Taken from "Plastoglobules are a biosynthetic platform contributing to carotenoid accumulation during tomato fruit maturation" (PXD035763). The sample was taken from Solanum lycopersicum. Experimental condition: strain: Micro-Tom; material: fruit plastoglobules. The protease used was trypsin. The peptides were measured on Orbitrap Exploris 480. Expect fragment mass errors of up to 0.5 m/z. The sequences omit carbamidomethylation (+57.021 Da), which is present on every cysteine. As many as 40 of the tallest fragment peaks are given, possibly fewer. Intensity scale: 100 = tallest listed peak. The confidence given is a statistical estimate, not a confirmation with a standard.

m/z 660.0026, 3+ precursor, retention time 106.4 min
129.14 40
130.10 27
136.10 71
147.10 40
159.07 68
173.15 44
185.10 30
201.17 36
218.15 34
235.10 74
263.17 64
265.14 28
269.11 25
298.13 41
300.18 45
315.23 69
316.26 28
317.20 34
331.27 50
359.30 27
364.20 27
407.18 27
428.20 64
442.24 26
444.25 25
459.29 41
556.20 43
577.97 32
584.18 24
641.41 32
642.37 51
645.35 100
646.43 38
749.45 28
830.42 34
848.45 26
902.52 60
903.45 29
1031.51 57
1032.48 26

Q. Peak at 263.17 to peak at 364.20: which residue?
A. Measured gap 101.03 versus residue mass 101.05: a match to threonine (T).

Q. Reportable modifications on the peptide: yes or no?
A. No modification to report.

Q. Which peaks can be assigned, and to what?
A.
y_1 +K 147.10
y_2 +A 218.15
y_3 +L 331.27
y_4 +Q 459.29
y_5 +W 645.35
y_8 +GSI 902.52
y_9 +E 1031.51
b_2 +VY 263.17
b_3 +T 364.20
b_8 848.45
y_1-H2O 129.14
y_4-NH3 442.24
b_4-NH3 444.25
a_2 235.10
Y immonium 136.10
W immonium 159.07
y_5 13C 646.43
y_8 13C 903.45
y_9 13C 1032.48

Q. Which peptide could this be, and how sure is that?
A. VYTPSDQGVEGSIWQLAK
Confidence: 0.99
Close rivals: none

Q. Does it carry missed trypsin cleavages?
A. None present.

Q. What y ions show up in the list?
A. y1, y2, y3, y4, y5, y8 and y9.